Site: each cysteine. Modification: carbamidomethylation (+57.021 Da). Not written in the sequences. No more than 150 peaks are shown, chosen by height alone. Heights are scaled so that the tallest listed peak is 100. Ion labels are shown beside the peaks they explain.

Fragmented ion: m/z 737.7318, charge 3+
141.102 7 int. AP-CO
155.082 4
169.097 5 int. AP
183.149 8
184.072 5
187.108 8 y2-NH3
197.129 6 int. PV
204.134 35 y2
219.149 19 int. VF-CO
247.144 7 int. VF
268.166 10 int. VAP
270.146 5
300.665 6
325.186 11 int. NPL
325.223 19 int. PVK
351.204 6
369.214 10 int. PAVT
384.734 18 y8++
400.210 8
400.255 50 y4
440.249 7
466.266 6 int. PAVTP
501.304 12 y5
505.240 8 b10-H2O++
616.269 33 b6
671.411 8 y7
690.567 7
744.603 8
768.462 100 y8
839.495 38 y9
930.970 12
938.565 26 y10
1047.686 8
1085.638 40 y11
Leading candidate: SDKNGNPLNSVFVAPAVTPVKG, probability 90%
PTMs: none | Calculated mass: 2210.1695 Da | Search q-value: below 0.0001 | Protein's organism: Mus musculus | Observed mass: 2210.174 Da

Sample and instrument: No protease step here; the peptides were measured undigested. For these measurements the instrument was Q Exactive.